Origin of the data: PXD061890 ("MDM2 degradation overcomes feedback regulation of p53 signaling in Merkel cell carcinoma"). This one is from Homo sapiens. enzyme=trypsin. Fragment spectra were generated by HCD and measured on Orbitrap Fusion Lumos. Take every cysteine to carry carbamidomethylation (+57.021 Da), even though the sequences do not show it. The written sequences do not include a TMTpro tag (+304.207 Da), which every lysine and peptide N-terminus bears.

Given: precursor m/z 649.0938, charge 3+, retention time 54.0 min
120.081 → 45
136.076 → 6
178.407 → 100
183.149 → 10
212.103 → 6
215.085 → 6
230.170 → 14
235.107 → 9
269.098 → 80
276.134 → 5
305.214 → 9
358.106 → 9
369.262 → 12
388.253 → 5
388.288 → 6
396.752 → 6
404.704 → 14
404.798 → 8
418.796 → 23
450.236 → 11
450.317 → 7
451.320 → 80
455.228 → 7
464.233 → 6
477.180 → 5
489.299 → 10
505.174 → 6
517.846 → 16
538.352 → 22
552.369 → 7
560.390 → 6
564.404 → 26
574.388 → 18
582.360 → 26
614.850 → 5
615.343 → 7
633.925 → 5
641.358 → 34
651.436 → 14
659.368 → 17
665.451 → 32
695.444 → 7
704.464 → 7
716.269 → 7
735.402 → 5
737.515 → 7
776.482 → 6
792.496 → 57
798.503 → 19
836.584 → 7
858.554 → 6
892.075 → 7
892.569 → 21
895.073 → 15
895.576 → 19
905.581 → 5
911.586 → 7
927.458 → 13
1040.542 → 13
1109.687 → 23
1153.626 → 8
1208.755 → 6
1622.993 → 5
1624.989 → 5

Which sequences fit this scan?
KVPTIFLSK
Certainty: confident

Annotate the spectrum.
{"y1": 451.320, "y2": 538.352, "y3": 651.436, "y4": 798.503, "y5": 911.586, "y7": 1109.687, "y8": 1208.755, "b1": 737.515, "b1^2": 369.262, "b2": 836.584, "b2^2": 418.796, "b4^2": 517.846, "b5^2": 574.388, "b7^2": 704.464, "F immonium": 120.081, "intact tag": 305.214}

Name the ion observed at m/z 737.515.
The peak at m/z 737.515 is assigned to b1, which represents the first residue (K), charge 1+.

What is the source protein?
Phosphofurin acidic cluster sorting protein 1 (PACS1, Q6VY07), residues 885 to 893.